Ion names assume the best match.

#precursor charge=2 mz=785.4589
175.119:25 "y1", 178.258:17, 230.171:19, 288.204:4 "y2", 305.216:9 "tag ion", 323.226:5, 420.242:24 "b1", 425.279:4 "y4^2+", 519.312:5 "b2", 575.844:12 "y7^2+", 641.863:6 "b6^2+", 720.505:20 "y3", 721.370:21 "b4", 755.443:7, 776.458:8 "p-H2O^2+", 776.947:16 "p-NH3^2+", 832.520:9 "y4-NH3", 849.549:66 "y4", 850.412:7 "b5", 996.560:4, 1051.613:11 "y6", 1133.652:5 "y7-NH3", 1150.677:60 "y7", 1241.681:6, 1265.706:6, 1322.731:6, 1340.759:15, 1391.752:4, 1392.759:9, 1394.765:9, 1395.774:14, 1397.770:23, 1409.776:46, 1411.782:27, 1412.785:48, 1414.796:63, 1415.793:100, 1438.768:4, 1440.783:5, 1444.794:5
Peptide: (tmtpro)-DVSDEK(tmtpro)LR
Reliability: very strong
Modifications: a TMTpro tag on the N-terminus and a TMTpro tag on K6
Calculated mass: 1568.9019 Da
Mass error: +0.8 ppm
Matched intensity: 41%
Cleavages seen: 6 of 7
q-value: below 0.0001
Taxon: Mus musculus
Residues the ladder does not order: S3-D4

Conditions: organism=Mus musculus. The sample: material: heart. Protein cleavage by trypsin. Run on Orbitrap Fusion Lumos, fragmented with HCD.